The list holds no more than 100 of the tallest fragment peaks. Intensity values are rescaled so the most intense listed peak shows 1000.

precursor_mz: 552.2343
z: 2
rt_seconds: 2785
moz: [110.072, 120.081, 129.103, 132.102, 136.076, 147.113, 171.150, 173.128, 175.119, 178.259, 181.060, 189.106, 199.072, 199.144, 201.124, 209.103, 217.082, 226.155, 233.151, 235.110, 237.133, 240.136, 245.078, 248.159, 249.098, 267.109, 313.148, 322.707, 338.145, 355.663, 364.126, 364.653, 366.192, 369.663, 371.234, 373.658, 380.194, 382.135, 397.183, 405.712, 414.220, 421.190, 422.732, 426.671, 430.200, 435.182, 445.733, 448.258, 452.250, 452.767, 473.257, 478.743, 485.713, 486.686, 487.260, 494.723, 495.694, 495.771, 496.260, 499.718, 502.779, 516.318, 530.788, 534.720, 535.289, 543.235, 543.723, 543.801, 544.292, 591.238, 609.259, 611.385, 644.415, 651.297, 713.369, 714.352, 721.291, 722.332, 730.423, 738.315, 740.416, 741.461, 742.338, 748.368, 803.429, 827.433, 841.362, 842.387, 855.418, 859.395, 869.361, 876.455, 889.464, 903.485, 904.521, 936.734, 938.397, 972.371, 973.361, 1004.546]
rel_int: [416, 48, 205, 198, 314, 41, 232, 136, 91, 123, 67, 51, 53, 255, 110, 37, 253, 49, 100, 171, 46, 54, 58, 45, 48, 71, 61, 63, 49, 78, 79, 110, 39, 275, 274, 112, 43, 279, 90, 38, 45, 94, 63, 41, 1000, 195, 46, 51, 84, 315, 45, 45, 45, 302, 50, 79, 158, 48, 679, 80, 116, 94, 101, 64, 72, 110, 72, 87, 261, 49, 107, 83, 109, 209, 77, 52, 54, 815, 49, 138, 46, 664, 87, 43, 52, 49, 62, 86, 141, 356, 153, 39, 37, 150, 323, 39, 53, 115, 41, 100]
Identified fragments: 132.10 is y1; 235.11 is y2; 651.30 is y5; 722.33 is y6; 859.40 is y7; 430.20 is y7^2; 494.72 is y8^2; 245.08 is b2; 382.14 is b3; 738.32 is b6; 369.66 is b6^2; 869.36 is b7; 435.18 is b7^2; 972.37 is b8; 486.69 is b8^2; 421.19 is y7-H2O^2; 485.71 is y8-H2O^2; 364.13 is b3-H2O; 721.29 is b6-NH3; 426.67 is b7-NH3^2; 217.08 is a2; 841.36 is a7; 543.24 is prec-H2O^2; 543.72 is prec-NH3^2; 209.10 is internal HA; 249.10 is internal EH-H2O; 267.11 is internal EH; 338.15 is internal EHA; 110.07 is H immonium
Proposed peptide: DEHAREMCL (99%)
PTMs: none; Monoisotopic mass: 1102.4536 Da; Precursor mass error: +0.4 ppm; Intensity explained: 42%; Cleavages seen: 7 of 8; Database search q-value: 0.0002; Protein match: Pre-mRNA-splicing factor SYF1 (XAB2, Q9HCS7); Location: 661-669; Taxon: Homo sapiens; Precursor neutral mass: 1102.454 Da; Order not shown by the fragments: R5-E6
Probable co-eluting peptide: VVYPKVIER (2+, m/z 551.84): 175.12 is y1; 199.14 is b2; 516.32 is y4; 644.42 is y5; 741.46 is y6; 904.52 is y7

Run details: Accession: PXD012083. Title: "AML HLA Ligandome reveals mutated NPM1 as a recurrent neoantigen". In terms of species, the sample is from Homo sapiens. Recorded for this sample: clinical group: acute myeloid leukemia; extract: HLA-bound peptides (immunoprecipitation). Note that the peptides were measured with no protease digestion. Fragmentation: HCD.